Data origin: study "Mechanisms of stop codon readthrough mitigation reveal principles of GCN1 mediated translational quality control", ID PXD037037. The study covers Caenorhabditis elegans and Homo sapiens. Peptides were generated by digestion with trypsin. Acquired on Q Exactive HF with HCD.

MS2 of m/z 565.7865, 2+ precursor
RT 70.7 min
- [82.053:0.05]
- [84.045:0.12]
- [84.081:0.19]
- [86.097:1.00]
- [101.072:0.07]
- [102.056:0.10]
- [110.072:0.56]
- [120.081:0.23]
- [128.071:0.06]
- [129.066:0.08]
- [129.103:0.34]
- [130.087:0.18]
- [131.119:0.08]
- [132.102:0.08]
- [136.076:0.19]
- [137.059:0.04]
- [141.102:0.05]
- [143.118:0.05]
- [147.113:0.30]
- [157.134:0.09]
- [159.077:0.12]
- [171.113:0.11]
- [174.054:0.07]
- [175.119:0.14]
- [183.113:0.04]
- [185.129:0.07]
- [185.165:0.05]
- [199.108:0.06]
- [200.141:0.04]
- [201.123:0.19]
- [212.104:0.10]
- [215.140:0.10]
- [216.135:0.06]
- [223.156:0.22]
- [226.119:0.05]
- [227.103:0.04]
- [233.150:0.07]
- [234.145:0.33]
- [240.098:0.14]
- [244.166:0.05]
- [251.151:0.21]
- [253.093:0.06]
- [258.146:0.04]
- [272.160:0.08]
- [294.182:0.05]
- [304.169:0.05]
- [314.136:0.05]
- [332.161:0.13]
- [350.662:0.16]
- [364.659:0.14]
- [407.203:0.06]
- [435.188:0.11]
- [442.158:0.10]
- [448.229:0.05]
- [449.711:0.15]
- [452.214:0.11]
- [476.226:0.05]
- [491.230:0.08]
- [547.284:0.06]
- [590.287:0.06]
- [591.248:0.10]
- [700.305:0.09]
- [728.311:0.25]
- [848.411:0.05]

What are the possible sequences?
[Gln->pyro-Glu]-QQVHDHLGTL
Confidence: very strong

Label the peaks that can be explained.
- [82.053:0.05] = ?
- [84.045:0.12] = a1
- [84.081:0.19] = ?
- [86.097:1.00] = immonium L/I
- [101.072:0.07] = immonium Q
- [102.056:0.10] = ?
- [110.072:0.56] = immonium H
- [120.081:0.23] = ?
- [128.071:0.06] = ?
- [129.066:0.08] = ?
- [129.103:0.34] = ?
- [130.087:0.18] = ?
- [131.119:0.08] = ?
- [132.102:0.08] = y1
- [136.076:0.19] = ?
- [137.059:0.04] = ?
- [141.102:0.05] = ?
- [143.118:0.05] = ?
- [147.113:0.30] = ?
- [157.134:0.09] = ?
- [159.077:0.12] = ?
- [171.113:0.11] = ?
- [174.054:0.07] = ?
- [175.119:0.14] = ?
- [183.113:0.04] = ?
- [185.129:0.07] = ?
- [185.165:0.05] = ?
- [199.108:0.06] = ?
- [200.141:0.04] = ?
- [201.123:0.19] = ?
- [212.104:0.10] = a2
- [215.140:0.10] = y2-H2O
- [216.135:0.06] = ?
- [223.156:0.22] = ?
- [226.119:0.05] = ?
- [227.103:0.04] = ?
- [233.150:0.07] = y2
- [234.145:0.33] = ?
- [240.098:0.14] = b2
- [244.166:0.05] = ?
- [251.151:0.21] = ?
- [253.093:0.06] = ?
- [258.146:0.04] = ?
- [272.160:0.08] = y3-H2O
- [294.182:0.05] = ?
- [304.169:0.05] = ?
- [314.136:0.05] = ?
- [332.161:0.13] = ?
- [350.662:0.16] = ?
- [364.659:0.14] = b6^2+
- [407.203:0.06] = ?
- [435.188:0.11] = ?
- [442.158:0.10] = ?
- [448.229:0.05] = a4
- [449.711:0.15] = b8^2+
- [452.214:0.11] = ?
- [476.226:0.05] = b4
- [491.230:0.08] = b9-H2O^2+
- [547.284:0.06] = ?
- [590.287:0.06] = ?
- [591.248:0.10] = b5
- [700.305:0.09] = ?
- [728.311:0.25] = b6
- [848.411:0.05] = ?

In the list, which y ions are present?
y1 and y2.